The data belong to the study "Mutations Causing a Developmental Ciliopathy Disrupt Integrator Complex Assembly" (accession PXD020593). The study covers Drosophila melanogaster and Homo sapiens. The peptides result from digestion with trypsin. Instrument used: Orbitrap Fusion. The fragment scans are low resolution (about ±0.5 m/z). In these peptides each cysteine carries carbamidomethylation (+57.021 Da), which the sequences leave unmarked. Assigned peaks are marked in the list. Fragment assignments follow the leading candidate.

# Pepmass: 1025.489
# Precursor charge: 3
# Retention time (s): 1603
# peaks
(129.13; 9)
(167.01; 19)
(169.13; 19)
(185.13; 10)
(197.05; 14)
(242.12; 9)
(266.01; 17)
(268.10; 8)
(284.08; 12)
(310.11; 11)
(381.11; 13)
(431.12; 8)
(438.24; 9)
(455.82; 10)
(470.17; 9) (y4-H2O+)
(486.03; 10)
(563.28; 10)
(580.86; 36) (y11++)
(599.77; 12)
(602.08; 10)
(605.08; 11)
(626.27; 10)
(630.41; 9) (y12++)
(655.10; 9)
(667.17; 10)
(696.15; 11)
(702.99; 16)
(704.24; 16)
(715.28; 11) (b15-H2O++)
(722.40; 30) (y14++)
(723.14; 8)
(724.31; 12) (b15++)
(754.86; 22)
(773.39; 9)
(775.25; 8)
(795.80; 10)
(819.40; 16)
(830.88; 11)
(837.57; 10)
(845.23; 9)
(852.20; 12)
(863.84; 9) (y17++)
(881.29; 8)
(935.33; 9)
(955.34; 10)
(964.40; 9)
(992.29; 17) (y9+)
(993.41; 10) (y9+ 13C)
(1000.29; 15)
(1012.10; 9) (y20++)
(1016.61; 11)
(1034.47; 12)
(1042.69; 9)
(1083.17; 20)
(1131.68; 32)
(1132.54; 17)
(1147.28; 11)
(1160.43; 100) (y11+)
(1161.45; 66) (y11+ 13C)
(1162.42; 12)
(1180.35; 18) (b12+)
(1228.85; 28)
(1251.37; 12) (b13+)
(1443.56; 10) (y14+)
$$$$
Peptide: TSSGSMLGSEDQAPVLAPSVPASSDSQALER (90%)
Monoisotopic mass: 3073.4510 Da | Share of listed intensity explained: 37% | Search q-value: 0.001 | Measured neutral mass: 3073.445 Da